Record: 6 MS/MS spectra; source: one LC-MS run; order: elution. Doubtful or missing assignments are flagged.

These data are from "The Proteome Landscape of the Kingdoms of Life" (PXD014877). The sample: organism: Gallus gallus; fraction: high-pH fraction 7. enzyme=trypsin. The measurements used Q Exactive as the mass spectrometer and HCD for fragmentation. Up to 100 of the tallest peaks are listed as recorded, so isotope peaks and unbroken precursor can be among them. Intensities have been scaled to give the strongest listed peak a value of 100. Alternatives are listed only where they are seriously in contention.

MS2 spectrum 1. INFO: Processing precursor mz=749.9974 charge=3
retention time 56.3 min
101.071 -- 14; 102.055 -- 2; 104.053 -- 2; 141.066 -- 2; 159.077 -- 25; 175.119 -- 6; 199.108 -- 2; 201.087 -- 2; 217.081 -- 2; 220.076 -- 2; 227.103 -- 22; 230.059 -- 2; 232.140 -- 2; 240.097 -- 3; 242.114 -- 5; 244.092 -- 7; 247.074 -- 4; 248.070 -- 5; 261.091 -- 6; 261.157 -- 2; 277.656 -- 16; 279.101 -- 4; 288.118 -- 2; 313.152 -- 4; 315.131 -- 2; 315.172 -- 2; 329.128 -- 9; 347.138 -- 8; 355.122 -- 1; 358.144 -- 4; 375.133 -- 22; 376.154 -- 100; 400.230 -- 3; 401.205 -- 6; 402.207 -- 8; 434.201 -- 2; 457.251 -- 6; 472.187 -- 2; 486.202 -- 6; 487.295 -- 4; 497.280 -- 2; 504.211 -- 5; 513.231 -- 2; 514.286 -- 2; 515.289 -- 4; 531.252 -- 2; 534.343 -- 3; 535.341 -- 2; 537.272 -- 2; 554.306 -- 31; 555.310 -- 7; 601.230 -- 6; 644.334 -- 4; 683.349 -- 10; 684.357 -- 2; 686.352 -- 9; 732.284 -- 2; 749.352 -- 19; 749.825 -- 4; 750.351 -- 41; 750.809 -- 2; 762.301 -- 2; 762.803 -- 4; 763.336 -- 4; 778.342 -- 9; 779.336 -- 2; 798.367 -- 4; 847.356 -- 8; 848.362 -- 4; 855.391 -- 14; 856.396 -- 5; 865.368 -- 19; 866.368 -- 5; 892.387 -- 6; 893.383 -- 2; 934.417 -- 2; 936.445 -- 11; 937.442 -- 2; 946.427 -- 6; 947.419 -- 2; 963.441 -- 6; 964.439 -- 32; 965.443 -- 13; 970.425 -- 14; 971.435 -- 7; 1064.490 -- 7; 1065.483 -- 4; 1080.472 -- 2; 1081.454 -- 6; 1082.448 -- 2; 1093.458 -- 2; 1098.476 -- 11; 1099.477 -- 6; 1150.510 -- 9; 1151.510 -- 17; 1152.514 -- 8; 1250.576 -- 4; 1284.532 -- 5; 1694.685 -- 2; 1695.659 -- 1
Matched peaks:
  175.119 y1 +R
  400.230 y3 +PQ
  457.251 y4 +G
  554.306 y5 +P
  277.656 y5(2+)
  683.349 y6 +E
  798.367 y7 +D
  855.391 y8 +G
  970.425 y9 +D
  1098.476 y10 +Q
  1284.532 y11 +E(+57.02)
  778.342 b6
  865.368 b7 +S
  964.439 b8 +V
  1150.510 b9 +E(+57.02)
  1694.685 b14
  537.272 y5-17
  1080.472 y10-18
  1081.454 y10-17
  242.114 b4-17(2+)
  847.356 b7-18
  946.427 b8-18
  936.445 a8
  101.071 immonium Q
  102.055 immonium E
  555.310 y5+i
  684.357 y6+i
  848.362 b7-18+i
  856.396 y8+i
  866.368 b7+i
  937.442 a8+i
  965.443 b8+i
  971.435 y9+i
  1082.448 y10-17+i
  1099.477 y10+i
Top hit: VREDYDSVE(+57.02)QDGDEPGPQR (very likely, 90%)
Precursor mass error: +1.2 ppm | From protein: RNA binding motif protein 8A (RBM8A, A0A8V1ADP2)

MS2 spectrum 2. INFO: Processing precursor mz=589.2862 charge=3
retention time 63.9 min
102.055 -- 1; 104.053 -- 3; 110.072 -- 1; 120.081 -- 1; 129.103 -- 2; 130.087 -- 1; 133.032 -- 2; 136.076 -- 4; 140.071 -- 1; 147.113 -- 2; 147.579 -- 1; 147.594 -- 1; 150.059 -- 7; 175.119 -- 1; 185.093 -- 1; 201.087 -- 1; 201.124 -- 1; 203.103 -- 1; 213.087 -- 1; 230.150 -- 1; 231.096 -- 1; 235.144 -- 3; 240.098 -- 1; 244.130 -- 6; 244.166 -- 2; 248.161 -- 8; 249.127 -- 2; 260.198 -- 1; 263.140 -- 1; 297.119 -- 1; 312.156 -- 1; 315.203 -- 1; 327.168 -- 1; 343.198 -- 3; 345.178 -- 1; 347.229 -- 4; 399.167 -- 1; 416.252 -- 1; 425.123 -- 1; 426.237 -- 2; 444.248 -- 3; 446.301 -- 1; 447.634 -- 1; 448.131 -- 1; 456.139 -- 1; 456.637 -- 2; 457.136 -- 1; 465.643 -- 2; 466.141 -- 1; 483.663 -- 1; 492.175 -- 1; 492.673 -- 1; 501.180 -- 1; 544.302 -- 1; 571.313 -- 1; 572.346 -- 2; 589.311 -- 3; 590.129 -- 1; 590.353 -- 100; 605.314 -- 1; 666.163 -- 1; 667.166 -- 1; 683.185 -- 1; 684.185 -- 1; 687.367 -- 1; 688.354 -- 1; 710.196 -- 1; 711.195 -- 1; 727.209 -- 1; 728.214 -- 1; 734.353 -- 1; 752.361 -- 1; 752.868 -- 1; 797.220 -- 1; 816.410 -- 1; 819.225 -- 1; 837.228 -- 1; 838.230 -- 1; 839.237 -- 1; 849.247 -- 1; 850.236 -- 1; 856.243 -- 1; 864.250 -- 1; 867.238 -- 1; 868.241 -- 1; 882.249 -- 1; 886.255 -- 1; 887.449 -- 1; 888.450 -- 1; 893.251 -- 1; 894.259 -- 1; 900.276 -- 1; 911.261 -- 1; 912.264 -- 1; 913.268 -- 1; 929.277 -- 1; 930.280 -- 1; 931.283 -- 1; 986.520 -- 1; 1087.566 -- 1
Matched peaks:
  147.113 y1 +K
  244.166 y2 +P
  687.367 y6
  816.410 y7 +E
  887.449 y8 +A
  986.520 y9 +V
  1087.566 y10 +T
  752.361 y14(2+)
  263.140 b2 +YV
  129.103 y1-18
  130.087 y1-17
  235.144 a2
  102.055 immonium E
  136.076 immonium Y
  752.868 y14(2+)+i
  888.450 y8+i
Top hit: YVEASETVAEE(+14.02)GDKPK (toss-up, 60%); else YVEASETVAEEGD(+14.02)KPK (long shot, 10%)
Positional isomers that this scan does not fully resolve.

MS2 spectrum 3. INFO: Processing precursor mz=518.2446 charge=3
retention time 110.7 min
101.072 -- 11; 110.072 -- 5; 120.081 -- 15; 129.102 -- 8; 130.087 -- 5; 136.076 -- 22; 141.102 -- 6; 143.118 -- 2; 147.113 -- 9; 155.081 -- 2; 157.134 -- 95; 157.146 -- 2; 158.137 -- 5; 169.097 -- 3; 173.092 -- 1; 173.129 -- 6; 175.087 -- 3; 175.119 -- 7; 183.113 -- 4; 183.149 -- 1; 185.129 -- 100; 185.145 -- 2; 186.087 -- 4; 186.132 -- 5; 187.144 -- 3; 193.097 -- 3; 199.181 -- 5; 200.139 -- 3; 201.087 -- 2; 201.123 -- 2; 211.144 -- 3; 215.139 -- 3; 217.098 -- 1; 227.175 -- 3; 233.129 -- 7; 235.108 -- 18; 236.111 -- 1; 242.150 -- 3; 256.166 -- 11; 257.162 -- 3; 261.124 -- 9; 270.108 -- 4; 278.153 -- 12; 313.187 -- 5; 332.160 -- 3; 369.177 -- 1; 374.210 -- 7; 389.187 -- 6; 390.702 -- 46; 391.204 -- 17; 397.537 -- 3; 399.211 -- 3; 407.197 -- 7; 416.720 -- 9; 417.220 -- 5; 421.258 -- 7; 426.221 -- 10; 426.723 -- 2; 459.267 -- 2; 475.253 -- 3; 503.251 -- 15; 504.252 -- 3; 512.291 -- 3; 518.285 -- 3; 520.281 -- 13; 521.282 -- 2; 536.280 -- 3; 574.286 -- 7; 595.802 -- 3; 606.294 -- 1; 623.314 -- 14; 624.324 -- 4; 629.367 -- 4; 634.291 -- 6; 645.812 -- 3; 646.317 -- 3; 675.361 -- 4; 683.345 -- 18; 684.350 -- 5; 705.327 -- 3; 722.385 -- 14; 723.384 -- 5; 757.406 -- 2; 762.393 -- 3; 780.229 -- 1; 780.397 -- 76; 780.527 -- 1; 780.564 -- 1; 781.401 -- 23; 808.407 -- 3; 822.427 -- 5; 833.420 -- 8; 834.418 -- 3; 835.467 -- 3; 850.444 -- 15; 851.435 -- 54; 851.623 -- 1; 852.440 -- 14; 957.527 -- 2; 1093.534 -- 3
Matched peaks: no assignments
Top hit: no confident match

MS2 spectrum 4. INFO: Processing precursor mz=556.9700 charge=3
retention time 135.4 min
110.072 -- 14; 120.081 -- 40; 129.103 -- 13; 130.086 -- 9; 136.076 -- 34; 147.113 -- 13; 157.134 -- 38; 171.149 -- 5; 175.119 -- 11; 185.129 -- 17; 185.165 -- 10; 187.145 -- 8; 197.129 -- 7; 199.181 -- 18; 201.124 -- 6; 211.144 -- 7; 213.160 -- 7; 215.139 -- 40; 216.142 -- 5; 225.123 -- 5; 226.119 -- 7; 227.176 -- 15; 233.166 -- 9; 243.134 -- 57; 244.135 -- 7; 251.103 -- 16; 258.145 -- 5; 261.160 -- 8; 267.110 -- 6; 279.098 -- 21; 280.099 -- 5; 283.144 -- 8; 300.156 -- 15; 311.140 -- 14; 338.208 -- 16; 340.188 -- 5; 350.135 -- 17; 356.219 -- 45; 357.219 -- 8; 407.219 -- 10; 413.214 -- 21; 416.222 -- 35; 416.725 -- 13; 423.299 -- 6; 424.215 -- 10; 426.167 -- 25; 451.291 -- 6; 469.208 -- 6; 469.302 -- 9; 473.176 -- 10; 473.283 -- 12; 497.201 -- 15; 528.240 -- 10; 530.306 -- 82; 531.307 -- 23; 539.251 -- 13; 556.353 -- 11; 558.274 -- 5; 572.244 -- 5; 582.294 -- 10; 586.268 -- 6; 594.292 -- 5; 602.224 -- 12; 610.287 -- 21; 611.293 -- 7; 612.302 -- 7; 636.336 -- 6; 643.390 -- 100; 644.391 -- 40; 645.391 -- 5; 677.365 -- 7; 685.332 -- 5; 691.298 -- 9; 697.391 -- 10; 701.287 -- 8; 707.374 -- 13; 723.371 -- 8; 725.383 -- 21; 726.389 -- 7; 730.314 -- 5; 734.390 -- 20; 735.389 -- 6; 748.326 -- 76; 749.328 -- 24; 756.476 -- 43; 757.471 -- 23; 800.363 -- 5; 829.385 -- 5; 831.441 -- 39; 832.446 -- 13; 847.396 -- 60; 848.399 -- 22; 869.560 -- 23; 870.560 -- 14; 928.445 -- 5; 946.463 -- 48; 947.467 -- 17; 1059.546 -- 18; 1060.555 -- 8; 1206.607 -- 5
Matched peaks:
  147.113 y1 +K
  677.365 y6
  734.390 y7 +G
  831.441 y8 +P
  416.222 y8(2+)
  211.144 b2 +LP
  725.383 b8
  129.103 y1-18
  130.086 y1-17
  407.219 y8-18(2+)
  636.336 b7-18
  707.374 b8-18
  697.391 a8
  416.725 y8(2+)+i
  726.389 b8+i
  735.389 y7+i
  832.446 y8+i
Top hit: LPLEGGSAIPGTGC(+57.02)LVK (very likely, 90%)
Precursor mass error: -2.1 ppm | From protein: Glycerol-3-phosphate phosphatase (PGP, Q5F4B1)

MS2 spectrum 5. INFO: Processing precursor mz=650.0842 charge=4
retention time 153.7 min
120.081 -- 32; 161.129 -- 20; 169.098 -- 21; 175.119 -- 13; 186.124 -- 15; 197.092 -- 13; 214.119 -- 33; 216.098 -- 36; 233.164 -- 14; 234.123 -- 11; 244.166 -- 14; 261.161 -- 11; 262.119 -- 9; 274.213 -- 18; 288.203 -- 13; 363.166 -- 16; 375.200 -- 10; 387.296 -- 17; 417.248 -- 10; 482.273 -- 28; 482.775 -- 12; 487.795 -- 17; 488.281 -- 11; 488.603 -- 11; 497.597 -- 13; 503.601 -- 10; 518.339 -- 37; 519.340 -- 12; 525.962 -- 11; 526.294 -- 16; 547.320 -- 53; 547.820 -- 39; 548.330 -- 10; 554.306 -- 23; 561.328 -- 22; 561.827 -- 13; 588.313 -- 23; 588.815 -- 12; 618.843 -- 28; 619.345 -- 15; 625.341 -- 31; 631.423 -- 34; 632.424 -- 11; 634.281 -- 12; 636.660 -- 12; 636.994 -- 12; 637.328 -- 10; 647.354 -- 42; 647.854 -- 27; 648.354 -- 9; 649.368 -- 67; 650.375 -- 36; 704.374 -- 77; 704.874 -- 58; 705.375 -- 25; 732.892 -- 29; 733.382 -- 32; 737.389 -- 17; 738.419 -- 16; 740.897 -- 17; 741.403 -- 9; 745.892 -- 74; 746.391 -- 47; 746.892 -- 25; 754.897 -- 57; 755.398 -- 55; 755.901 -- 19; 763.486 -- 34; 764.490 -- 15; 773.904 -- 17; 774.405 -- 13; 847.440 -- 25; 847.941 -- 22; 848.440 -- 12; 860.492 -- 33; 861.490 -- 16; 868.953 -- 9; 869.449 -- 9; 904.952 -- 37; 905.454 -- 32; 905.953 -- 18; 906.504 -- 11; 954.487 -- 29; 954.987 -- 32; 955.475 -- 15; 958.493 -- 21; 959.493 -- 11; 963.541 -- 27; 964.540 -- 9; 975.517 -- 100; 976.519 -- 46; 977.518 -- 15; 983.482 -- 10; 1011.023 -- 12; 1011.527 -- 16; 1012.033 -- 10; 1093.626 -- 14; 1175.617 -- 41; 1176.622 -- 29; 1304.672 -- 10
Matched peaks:
  175.119 y1 +R
  288.203 y2 +I
  417.248 y3 +E
  554.306 y4 +H
  625.341 y5 +A
  738.419 y6 +L
  963.541 y9 +GPA
  482.273 y9(2+)
  1175.617 y11 +PD
  588.313 y11(2+)
  1304.672 y12 +E
  745.892 y13(2+) +K(+58.01)
  497.597 y13(3+)
  214.119 b2 +VN
  197.092 b2-17
  186.124 a2
  363.166 internal-TNF
  120.081 immonium F
  482.775 y9(2+)+i
  588.815 y11(2+)+i
  746.391 y13(2+)+i
  746.892 y13(2+)+2i
  964.540 y9+i
  1176.622 y11+i
Top hit: VNTNFLVDFGK(+58.01)EPDGPALAHEIR (long shot, 30%)

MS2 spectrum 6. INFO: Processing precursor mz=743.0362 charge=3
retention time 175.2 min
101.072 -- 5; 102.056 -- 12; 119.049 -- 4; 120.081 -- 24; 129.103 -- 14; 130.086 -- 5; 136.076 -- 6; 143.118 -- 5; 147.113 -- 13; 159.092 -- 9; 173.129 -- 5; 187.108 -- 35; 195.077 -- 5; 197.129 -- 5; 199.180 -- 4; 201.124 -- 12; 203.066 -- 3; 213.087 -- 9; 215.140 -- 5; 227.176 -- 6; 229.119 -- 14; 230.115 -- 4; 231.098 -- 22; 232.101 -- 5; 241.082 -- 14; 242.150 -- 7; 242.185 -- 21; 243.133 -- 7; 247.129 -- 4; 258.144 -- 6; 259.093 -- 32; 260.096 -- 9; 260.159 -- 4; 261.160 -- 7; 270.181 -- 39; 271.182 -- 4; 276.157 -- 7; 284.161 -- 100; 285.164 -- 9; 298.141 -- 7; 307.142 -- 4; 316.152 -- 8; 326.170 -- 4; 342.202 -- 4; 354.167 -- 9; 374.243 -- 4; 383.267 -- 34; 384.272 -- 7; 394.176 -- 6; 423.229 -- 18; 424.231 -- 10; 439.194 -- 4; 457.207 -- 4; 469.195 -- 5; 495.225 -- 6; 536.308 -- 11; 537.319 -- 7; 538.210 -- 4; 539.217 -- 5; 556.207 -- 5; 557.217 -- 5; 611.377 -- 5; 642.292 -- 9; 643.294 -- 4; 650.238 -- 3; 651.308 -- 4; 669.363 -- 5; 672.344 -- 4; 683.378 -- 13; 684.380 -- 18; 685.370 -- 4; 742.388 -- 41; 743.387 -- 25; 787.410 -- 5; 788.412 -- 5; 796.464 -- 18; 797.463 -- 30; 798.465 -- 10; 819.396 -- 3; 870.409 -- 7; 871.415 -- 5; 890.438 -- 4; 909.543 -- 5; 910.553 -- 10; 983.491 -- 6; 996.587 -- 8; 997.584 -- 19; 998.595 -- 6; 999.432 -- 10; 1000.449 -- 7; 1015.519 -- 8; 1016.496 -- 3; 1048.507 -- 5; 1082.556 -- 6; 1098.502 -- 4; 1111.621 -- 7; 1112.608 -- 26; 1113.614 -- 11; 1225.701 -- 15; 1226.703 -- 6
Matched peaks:
  147.113 y1 +K
  307.142 y2 +C(+57.02)
  394.176 y3 +S
  495.225 y4 +T
  642.292 y5 +F
  870.409 y7 +DI
  999.432 y8 +E
  1098.502 y9 +V
  787.410 b7
  1015.519 b9 +VE
  129.103 y1-18
  130.086 y1-17
  1048.507 y18-17(2+)
  102.056 immonium E
  120.081 immonium F
  643.294 y5+i
  788.412 b7+i
  871.415 y7+i
Top hit: LALM(+15.99)LNDVELVEDIFTSC(+57.02)K selected as M+1 (likely, 70%); else LALM(+15.99)LN(+0.98)DVELVEDIFTSC(+57.02)K (long shot, 20%)
A deamidated peptide is hard to tell from a heavier isotope of the unmodified one.